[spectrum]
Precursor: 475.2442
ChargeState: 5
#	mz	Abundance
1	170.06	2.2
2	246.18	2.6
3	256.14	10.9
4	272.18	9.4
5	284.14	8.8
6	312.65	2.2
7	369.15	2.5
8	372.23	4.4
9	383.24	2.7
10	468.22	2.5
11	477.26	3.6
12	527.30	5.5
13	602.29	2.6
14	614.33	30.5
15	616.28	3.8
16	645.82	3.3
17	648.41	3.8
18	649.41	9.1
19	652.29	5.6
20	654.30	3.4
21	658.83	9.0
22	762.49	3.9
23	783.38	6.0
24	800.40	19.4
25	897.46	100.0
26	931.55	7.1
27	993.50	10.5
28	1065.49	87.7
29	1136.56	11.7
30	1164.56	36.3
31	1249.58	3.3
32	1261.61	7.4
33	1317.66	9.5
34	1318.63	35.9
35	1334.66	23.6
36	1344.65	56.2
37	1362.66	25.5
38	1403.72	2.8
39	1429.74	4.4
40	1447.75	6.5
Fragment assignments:
  246.18 y2
  383.24 y3
  527.30 y5
  614.33 y6
  800.40 y7
  897.46 y8
  1065.49 b11
  1164.56 b12
  1261.61 b13
  1362.66 b14
  783.38 y7-NH3
  1344.65 b14-H2O
  1136.56 a12
  1334.66 a14
  256.14 internal-PW-CO
  284.14 internal-PW
  369.15 internal-SGSH
  652.29 internal-PWSGSH
Candidate: IGSSLIAQAADVPTLPWSGSHVK, carrying a calcium ion in place of two protons (+37.947 Da) at an undetermined site [tentative, 40%]
Observed mass: 2371.185 Da

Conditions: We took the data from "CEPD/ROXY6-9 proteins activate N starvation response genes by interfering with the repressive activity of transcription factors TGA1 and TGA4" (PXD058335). Organism(s): Arabidopsis thaliana. Sample details: strain: Col-0; material: root; treatment: biotin 150 µM, 1 h; extract: streptavidin pull-down of biotinylated proteins. Proteins were proteolysed with trypsin. Spectra were acquired on Q Exactive HF. Fragment peaks have been charge-reduced to 1+ wherever their charge could be determined.